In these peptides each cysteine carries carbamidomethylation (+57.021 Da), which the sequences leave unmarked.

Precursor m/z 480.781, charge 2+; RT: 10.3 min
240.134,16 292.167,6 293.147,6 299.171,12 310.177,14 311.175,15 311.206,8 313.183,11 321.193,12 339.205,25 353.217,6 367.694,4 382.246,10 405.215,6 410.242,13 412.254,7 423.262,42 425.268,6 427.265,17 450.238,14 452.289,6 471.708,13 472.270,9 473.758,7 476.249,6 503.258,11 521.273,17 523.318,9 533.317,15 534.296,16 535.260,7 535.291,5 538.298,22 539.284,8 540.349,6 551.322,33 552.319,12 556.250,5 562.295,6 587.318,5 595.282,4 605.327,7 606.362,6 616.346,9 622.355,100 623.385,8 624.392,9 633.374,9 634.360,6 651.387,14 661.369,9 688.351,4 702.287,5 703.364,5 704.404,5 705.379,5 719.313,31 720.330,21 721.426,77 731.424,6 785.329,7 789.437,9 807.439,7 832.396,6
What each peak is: y2 310.177, y3 423.262, y4 551.322, y5 622.355, y6 721.426, y7++ 425.268, b2 240.134, b3 339.205, b4 410.242, b5 538.298, b6 651.387, y2-H2O 292.167, y2-NH3 293.147, y4-NH3 534.296, y5-NH3 605.327, y6-NH3 704.404, b3-H2O 321.193, b5-NH3 521.273, b6-H2O 633.374, b6-NH3 634.360, a3 311.206, a4 382.246, parent-NH3++ 472.270, internal-VAQ 299.171, internal-QLY 405.215, internal-VAQL 412.254, internal-KVAQ 427.265, internal-AQLY 476.249
Sequence: [-18.0106]-EKVAQLYK
Match confidence: 0.90
PTMs: cyclisation to pyroglutamate on the N-terminus; Chemical formula: C45H73N11O12; Monoisotopic mass: 959.5440 Da; Share of listed intensity explained: 62%; Bond coverage: 6 of 7; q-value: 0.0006; Order not fixed by the main ion series: Y7-K8

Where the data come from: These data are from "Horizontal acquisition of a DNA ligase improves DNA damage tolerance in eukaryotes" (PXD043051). This one is from Adineta vaga. Sample conditions: material: whole animal soluble protein extract. Proteins were digested with trypsin. The mass spectrometer was timsTOF Pro.